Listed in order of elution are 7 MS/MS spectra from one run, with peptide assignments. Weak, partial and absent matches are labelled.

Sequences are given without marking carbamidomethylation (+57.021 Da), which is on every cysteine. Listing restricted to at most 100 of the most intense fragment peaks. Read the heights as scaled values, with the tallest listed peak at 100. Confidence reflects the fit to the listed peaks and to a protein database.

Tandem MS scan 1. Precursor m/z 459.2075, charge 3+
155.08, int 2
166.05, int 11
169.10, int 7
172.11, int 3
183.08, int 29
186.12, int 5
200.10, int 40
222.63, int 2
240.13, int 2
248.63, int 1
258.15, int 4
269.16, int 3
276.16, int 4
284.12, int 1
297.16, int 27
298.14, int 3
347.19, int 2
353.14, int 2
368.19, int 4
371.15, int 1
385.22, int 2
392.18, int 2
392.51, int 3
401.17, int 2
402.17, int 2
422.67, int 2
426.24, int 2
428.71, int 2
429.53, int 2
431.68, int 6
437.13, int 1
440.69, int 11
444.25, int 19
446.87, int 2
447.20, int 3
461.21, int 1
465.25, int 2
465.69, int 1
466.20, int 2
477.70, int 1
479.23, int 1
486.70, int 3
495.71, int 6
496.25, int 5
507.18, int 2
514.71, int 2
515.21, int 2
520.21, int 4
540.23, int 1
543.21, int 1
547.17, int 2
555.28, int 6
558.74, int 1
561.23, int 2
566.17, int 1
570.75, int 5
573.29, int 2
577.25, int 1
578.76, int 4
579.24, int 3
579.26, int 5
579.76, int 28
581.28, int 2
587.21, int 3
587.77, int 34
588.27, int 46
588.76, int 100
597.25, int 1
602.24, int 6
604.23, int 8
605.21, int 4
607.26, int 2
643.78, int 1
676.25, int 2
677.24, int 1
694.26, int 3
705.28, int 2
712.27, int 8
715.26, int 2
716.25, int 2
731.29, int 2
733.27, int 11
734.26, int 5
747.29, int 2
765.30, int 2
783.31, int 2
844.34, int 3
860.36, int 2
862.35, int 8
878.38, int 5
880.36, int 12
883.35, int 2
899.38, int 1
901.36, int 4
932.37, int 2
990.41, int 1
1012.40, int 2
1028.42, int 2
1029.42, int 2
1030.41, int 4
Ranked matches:
#1 AQPAQPADEPAEK with an aluminium ion in place of three protons (+23.958 Da) (unlocalised) (90%)
Annotated peaks: y11++ = 588.76; b2 = 200.10; b2-NH3 = 183.08; y11-H2O++ = 579.76; b3 = 297.16; y4 = 444.25; y8 = 880.36; y8++ = 440.69; y6 = 712.27; y8-H2O = 862.35; internal PAQPAD(+23.96) = 604.23; internal PA = 169.10; y9-H2O++ = 495.71; y8-H2O++ = 431.68; y5-H2O = 555.28; b5 = 496.25; y2-H2O = 258.15; internal PAD(+23.96)EPA = 605.21; b4 = 368.19; y2 = 276.16; y6-H2O = 694.26; a3 = 269.16; a2 = 172.11; internal EPA = 298.14; y4-H2O = 426.24; internal PAQPA = 465.25; y7 = 783.31; y3 = 347.19; y5 = 573.29; y7-H2O = 765.30; b10-NH3 = 1012.40; b9 = 932.37; y4++ = 222.63; b10 = 1029.42; y12-H2O++ = 643.78; internal PAD(+23.96)E = 437.13; y10++ = 540.23; b5-NH3 = 479.23; y9-H2O = 990.41

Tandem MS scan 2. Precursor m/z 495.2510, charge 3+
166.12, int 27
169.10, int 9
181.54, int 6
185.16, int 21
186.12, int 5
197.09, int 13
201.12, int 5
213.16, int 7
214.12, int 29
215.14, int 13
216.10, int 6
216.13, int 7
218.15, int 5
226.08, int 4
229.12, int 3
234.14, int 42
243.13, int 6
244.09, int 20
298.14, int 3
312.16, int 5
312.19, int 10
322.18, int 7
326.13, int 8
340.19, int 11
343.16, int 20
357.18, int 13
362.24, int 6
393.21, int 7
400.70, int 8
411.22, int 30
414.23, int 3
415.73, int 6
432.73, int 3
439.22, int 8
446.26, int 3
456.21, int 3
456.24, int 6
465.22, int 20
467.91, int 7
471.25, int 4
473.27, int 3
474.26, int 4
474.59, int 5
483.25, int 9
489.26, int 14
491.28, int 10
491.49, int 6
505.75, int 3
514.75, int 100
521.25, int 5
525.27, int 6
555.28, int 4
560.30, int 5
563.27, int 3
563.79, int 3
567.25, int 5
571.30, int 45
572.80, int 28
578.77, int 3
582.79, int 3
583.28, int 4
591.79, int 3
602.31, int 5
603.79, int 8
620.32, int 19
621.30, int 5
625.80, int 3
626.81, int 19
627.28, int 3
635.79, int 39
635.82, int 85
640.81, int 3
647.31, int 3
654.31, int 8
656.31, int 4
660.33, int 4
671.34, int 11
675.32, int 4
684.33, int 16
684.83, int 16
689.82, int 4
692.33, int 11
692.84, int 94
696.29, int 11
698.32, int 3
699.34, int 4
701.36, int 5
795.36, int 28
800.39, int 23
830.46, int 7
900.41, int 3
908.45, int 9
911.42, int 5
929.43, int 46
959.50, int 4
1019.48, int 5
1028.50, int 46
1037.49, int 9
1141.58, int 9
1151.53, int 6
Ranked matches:
#1 VNEIVETN(-17.03)RPDSK (70%)
Annotated peaks: y9++ = 514.75; y12++ = 692.84; y11++ = 635.82; y9 = 1028.50; y8 = 929.43; y10++ = 571.30; y2 = 234.14; b2 = 214.12; y7 = 800.39; internal IV-CO = 185.16; internal NE = 244.09; y8++ = 465.22; b3 = 343.16; y11-H2O++ = 626.81; y12-NH3++ iso1 = 684.83; y12-NH3++ = 684.33; internal NEI = 357.18; b2-NH3 = 197.09; internal EI-CO = 215.14; y10 = 1141.58; b4-NH3 = 439.22; y7++ = 400.70; b3-NH3 = 326.13; internal IV = 213.16; y2-H2O = 216.13; internal EI = 243.13; b4 = 456.24; internal NE-CO = 216.10; y8-H2O = 911.42; a2 = 186.12; internal VE-CO = 201.12; internal NE-H2O = 226.08; y6 = 699.34; y9-H2O++ = 505.75; b11++ = 625.80; internal VE = 229.12; y8-H2O++ = 456.21

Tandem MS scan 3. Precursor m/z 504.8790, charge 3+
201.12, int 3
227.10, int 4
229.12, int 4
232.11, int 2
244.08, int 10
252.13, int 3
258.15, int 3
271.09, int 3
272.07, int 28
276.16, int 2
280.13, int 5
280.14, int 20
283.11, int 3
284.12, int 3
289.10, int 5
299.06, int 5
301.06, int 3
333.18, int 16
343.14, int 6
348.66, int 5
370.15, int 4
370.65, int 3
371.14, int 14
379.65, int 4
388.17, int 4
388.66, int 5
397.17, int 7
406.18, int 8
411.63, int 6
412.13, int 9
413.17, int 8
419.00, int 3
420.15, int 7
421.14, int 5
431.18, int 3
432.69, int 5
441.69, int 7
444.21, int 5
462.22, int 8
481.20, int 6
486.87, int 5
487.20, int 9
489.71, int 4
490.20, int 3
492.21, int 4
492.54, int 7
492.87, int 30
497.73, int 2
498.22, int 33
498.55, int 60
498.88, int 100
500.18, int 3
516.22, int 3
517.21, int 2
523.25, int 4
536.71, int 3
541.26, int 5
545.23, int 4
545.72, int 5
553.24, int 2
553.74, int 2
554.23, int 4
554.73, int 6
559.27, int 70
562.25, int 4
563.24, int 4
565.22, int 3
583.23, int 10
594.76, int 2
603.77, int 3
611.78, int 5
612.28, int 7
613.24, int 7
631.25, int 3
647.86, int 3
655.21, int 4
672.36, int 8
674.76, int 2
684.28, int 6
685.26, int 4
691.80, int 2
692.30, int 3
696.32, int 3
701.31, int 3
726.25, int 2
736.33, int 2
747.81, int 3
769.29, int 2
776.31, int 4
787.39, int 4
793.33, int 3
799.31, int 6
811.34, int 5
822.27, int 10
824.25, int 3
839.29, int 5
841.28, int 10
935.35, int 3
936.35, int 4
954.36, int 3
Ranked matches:
#1 QCVENADLPEGEK with an aluminium ion in place of three protons (+23.958 Da); the site is not settled (90%)
Annotated peaks: parent-H2O+++ = 498.88; y5 = 559.27; b2-NH3 = 272.07; y5++ = 280.14; y3 = 333.18; b3-NH3 = 371.14; b7 = 841.28; y4 = 462.22; y6 = 672.36; y7++ = 406.18; internal PEGE = 413.17; y7-H2O++ = 397.17; y8++ = 441.69; b5-H2O = 613.24; b6-H2O = 684.28; y10-NH3++ = 554.73; y5-H2O = 541.26; y7 = 811.34; b2 = 289.10; y4-H2O = 444.21; y8-H2O++ = 432.69; b8-H2O = 936.35; internal VE = 229.12; y9-H2O++ = 489.71; y10-H2O++ = 554.23; y10++ = 563.24; b3 = 388.17; internal PE = 227.10; b6-NH3 = 685.26; b3-H2O = 370.15; y9-NH3++ = 490.20; b4-NH3 = 500.18; y2-H2O = 258.15; b7-NH3 = 824.25; y11-H2O++ = 603.77; b8 = 954.36; b5 = 631.25; y7-H2O = 793.33; internal VE-CO = 201.12; b2-H2O = 271.09; internal PEG = 284.12; b4 = 517.21; y2 = 276.16

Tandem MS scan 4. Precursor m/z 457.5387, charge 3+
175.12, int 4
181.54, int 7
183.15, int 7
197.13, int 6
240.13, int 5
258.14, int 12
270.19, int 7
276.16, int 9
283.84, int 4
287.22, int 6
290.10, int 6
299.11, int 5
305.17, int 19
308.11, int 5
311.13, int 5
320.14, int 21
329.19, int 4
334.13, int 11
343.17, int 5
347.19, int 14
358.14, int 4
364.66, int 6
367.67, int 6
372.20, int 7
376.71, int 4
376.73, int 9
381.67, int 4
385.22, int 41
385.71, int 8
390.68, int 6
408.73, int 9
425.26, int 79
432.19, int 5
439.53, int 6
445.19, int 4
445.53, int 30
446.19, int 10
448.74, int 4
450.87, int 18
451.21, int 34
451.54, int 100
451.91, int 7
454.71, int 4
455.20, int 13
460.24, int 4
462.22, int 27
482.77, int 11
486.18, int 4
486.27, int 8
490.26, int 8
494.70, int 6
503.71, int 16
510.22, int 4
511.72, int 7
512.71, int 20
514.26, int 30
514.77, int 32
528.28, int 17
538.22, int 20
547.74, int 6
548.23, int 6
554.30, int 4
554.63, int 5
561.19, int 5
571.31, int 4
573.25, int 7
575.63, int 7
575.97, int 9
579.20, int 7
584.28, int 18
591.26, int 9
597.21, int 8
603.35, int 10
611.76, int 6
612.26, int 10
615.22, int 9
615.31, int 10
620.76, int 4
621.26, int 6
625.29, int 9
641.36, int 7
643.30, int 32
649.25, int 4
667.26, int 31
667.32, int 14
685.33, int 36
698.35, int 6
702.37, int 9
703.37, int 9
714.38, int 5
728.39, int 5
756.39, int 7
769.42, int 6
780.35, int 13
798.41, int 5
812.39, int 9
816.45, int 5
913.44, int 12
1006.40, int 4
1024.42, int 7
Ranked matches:
#1 RLDEELEDAEK plus an aluminium ion in place of three protons (+23.958 Da), site not determined (90%)
Annotated peaks: parent-H2O+++ = 451.54; b3 = 385.22; b5 = 667.26; b4 = 514.26; y4 = 462.22; b8++ = 512.71; b8-H2O++ = 503.71; y3 = 347.19; b7++ = 455.20; b6 = 780.35; y2-H2O = 258.14; b5++ = 334.13; b7-H2O++ = 446.19; y5 = 591.26; y2 = 276.16; a4 = 486.27; y5-H2O = 573.25; b2 = 270.19; b8 = 1024.42; b6++ = 390.68; b9++ = 548.23; b8-H2O = 1006.40; b6-H2O++ = 381.67; y4-NH3 = 445.19; b5-H2O = 649.25

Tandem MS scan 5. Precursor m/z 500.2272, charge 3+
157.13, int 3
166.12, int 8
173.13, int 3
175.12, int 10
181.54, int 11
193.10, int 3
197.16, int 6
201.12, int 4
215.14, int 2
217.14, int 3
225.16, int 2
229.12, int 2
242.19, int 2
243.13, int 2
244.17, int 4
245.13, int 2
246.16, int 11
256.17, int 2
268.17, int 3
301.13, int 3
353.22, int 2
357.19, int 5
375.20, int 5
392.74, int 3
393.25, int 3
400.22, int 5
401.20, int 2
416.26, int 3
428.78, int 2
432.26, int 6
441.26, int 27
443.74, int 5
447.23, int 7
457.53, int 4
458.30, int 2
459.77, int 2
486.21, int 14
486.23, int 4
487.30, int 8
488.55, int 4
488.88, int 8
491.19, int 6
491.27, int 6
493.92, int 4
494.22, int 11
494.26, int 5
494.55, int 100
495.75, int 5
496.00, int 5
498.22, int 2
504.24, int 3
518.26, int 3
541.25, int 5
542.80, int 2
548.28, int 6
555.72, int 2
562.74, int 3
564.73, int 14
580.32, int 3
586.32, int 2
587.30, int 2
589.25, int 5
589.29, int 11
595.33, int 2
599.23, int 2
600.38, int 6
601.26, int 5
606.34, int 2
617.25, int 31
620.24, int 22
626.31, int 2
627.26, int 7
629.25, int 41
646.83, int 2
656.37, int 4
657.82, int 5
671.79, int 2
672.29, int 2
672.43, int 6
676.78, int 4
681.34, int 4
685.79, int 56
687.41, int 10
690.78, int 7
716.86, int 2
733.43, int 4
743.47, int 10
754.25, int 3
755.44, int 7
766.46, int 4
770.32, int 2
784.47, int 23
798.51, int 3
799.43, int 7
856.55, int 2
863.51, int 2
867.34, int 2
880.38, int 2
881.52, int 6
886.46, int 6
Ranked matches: unassigned

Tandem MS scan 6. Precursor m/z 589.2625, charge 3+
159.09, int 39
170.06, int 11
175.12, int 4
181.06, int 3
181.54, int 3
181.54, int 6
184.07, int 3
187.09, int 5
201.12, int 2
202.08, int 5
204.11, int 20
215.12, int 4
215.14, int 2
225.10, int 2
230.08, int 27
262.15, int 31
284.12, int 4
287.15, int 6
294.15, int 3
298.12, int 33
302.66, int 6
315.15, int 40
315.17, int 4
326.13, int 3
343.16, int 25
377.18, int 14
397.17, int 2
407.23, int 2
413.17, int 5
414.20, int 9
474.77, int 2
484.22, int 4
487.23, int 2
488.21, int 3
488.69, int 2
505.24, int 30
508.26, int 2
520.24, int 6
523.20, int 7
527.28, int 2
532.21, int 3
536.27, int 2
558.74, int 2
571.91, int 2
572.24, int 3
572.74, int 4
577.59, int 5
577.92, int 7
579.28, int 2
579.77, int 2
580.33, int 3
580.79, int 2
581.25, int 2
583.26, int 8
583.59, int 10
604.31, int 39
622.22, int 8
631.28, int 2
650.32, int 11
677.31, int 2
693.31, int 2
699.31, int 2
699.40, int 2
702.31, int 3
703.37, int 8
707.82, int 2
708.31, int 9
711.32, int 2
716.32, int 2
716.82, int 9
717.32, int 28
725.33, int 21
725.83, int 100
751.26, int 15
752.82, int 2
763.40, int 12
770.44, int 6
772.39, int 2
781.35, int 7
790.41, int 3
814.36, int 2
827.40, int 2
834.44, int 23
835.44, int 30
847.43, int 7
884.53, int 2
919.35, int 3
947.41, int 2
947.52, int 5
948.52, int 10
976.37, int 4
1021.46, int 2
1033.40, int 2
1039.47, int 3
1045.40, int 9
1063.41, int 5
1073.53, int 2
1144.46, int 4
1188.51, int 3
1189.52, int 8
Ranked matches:
#1 WQPGEEPAGSVVQDSR with an aluminium ion in place of three protons (+23.958 Da) (unlocalised) (90%)
Annotated peaks: b2 = 315.15; y5 = 604.31; Imm-W = 159.09; b2-NH3 = 298.12; y2 = 262.15; y4 = 505.24; y14-H2O++ = 717.32; internal VQD = 343.16; b6 = 751.26; y3 = 377.18; parent-NH3+++ = 583.59; b10-H2O = 1045.40; b5 = 622.22; y6 = 703.37; parent-H2O+++ = 583.26; y15-H2O++ = 781.35; y8 = 847.43; y5++ = 302.66; a2 = 287.15; b10 = 1063.41; y1 = 175.12; b9 = 976.37; b11-H2O = 1144.46; internal AGSV = 315.17; b8 = 919.35; y4-NH3 = 488.21; y7 = 790.41; y7-H2O = 772.39; y4-H2O = 487.23; y10++ = 508.26

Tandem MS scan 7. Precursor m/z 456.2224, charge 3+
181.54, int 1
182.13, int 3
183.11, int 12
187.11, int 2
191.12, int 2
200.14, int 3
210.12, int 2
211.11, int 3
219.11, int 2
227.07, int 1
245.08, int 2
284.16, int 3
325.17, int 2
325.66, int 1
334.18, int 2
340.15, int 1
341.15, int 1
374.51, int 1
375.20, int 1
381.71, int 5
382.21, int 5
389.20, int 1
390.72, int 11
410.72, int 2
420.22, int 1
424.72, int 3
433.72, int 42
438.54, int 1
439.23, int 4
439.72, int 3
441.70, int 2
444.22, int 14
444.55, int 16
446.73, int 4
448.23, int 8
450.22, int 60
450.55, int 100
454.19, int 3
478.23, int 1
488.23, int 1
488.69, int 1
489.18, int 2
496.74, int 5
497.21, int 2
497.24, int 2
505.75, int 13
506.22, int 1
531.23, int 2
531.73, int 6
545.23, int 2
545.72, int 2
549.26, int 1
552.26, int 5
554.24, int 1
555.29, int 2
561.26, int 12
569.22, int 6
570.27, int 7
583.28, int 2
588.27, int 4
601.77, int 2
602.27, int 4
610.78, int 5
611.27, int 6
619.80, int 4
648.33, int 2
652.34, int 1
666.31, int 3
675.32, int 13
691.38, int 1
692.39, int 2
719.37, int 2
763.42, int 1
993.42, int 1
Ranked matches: unassigned

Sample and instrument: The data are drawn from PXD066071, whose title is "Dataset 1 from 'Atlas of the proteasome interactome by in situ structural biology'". This sample is of Homo sapiens origin. Conditions of this sample: treatment: in situ SDA crosslinking with UV; fraction: SEC fraction 10. Proteolytic enzyme: trypsin. Data were collected on Orbitrap Eclipse.